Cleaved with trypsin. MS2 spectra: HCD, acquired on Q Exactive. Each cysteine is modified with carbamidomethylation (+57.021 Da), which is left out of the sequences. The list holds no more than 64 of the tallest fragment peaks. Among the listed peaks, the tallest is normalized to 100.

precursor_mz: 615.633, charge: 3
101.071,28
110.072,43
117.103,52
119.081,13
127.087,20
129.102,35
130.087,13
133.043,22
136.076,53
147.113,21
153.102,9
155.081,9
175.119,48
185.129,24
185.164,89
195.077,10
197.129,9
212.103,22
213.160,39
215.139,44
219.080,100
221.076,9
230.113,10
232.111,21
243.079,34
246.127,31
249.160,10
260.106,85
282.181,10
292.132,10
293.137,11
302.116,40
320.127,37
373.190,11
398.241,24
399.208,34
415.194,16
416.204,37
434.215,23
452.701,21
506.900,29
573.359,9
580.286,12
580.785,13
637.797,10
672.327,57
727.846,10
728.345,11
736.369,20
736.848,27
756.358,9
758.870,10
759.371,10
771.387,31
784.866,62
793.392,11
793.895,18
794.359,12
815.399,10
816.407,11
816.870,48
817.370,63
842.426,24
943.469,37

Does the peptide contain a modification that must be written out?
No, none.

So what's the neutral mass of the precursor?
Result 1843.877 Da; calc: (m/z − 1.00728) × 3.

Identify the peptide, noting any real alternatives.
VCIAQDSQTAVCISHR (99%)

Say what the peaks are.
101.071 is immonium Q, 110.072 is immonium H, 133.043 is immonium C(cam), 175.119 is y1, 232.111 is a2, 260.106 is b2, 373.190 is b3, 399.208 is y3, 672.327 is y5, 727.846 is y13-H2O++, 728.345 is y13-NH3++, 736.848 is y13++, 771.387 is y6, 784.866 is y14-NH3++, 793.392 is y14++, 793.895 is y14++ iso1, 842.426 is y7, 943.469 is y8

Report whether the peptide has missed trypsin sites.
None were missed.